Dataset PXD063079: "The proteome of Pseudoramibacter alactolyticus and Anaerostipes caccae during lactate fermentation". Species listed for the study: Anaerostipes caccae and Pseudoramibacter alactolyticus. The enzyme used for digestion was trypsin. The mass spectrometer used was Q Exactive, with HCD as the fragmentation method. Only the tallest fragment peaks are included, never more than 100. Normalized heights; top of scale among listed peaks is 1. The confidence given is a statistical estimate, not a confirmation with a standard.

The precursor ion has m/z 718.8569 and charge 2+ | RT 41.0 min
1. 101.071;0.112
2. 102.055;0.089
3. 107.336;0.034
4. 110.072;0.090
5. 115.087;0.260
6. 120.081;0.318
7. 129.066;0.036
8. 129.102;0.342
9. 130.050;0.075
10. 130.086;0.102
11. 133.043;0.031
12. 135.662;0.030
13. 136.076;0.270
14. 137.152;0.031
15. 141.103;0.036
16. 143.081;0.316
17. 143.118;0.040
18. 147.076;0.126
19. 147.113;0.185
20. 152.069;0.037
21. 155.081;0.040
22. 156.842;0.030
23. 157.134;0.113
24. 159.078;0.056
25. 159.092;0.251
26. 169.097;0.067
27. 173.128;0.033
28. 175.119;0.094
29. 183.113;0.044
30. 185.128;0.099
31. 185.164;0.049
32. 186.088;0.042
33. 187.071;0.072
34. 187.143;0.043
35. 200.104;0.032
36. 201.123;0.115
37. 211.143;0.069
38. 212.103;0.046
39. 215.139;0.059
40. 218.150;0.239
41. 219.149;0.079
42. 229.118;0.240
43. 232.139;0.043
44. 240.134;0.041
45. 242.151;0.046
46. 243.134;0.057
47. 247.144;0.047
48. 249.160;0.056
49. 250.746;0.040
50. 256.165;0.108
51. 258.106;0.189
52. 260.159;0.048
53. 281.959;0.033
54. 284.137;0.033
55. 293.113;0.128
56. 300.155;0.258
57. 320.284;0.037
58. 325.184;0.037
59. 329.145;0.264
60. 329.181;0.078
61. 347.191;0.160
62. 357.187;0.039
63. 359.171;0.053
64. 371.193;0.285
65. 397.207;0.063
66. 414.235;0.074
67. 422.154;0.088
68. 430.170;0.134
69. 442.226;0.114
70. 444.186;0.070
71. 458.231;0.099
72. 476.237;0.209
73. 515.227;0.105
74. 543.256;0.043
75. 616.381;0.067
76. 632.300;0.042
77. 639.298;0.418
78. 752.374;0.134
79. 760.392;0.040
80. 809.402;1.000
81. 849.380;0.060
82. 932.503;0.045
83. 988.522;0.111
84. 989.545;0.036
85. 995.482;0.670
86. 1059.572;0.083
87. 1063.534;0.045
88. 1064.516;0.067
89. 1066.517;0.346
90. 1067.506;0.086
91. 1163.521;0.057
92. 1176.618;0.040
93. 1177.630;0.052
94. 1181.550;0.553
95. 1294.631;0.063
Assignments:
y1 147.113
y2 218.150
y3 347.191
y4 476.237
y5 639.298
y6 752.374
y7 809.402
y8 995.482
y9 1066.517
y10 1181.550
y11 1294.631
b2 143.081
b3 256.165
b4 371.193
b5 442.226
y1-H2O 129.102
y1-NH3 130.086
y2-NH3 201.123
y3-H2O 329.181
a2 115.087
a5 414.235
internal-AI-CO 157.134
internal-DA-CO 159.078
internal-AI 185.128
internal-DA 187.071
internal-ID 229.118
internal-YE 293.113
internal-AID 300.155
internal-YEE 422.154
internal-DAWG 430.170
imm. E 102.055
imm. Y 136.076
imm. W 159.092
Proposed peptide: AAIDAWGIYEEAK
How sure: 99%
Mods: none
Chemical formula: C66H97N15O21
Precursor error: +0.6 ppm
Share of listed intensity explained: 65%
Bonds covered: 11 of 12
Species: Pseudoramibacter alactolyticus
Neutral mass: 1435.699 Da
Stretches of unproven order: none